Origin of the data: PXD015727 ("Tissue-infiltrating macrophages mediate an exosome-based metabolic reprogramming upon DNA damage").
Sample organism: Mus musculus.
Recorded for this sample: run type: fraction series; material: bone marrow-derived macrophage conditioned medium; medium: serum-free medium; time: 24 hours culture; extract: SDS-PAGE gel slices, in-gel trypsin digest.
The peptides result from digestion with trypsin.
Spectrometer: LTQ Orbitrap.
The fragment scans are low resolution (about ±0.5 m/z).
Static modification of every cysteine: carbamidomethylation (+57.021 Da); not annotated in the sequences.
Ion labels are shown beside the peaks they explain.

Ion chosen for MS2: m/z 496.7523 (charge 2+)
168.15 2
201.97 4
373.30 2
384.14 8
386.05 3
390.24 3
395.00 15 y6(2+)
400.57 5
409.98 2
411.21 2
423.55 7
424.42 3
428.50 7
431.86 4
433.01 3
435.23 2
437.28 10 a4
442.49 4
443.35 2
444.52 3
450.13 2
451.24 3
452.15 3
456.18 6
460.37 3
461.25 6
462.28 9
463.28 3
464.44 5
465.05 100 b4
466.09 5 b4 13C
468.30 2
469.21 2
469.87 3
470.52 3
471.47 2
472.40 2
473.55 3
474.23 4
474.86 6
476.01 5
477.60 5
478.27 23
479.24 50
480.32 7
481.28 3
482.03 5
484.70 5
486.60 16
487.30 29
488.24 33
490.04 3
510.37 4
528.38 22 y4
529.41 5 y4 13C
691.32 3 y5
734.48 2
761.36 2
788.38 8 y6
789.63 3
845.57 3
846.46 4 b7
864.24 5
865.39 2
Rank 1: M[+15.9949]GPYPQRK
Estimated probability: 98%
PTMs: oxidation on M1; Calculated monoisotopic mass: 991.4909 Da; Intensity explained: 34%; Backbone bonds with an ion: 4 of 7; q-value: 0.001; Protein match: Hypoxia up-regulated protein 1 (Hyou1, Q9JKR6); Organism: Mus musculus; Residues the ladder does not order: M1-G2, P5-R7